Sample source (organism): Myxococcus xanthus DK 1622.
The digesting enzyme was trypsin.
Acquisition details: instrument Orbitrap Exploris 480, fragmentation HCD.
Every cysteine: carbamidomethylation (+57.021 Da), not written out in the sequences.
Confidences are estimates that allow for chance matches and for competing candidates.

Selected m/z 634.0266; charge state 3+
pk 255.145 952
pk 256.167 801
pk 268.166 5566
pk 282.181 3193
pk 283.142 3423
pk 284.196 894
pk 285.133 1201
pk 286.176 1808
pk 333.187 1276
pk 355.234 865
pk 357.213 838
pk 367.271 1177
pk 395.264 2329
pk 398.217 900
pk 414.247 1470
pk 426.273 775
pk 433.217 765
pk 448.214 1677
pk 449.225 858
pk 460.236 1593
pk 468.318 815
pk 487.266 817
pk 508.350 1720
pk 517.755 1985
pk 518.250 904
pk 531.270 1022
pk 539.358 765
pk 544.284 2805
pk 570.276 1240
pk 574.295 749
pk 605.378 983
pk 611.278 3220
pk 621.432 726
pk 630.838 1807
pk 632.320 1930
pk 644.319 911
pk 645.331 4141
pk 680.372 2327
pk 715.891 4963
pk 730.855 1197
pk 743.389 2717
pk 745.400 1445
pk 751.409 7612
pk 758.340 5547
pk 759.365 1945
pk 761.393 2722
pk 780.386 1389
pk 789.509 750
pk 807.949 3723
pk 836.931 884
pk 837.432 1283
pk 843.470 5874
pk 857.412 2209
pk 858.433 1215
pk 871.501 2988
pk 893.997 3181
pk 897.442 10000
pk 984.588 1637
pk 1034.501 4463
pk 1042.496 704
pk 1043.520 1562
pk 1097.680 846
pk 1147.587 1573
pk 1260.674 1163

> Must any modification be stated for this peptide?
None.

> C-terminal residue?
R (arginine).

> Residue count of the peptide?
Peptide length = 18 residues.

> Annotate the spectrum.
internal-ALA = 256.167, b3-H2O = 268.166, internal-AVL = 284.196, b3 = 286.176, internal-LAAV = 355.234, internal-TALA = 357.213, y4 = 414.247, y8²⁺ = 449.225, y9²⁺ = 517.755, y10²⁺ = 574.295, y11²⁺ = 630.838, y12²⁺ = 680.372, y13²⁺ = 715.891, y14²⁺ = 751.409, y15²⁺ = 807.949, y16²⁺ = 843.470, y17²⁺ = 893.997, y8 = 897.442, y9 = 1034.501, y10 = 1147.587, y11 = 1260.674

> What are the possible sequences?
ITALAAVLLHPEQEPAAR
P(correct): 0.99
Likely interfering peptide: PALLLLTGPSAGR (2+, m/z 633.38): b3 = 282.181, b4 = 395.264, y5 = 487.266, b5 = 508.350, y6 = 544.284, b6 = 621.432, y7 = 645.331, y9 = 871.501, y10 = 984.588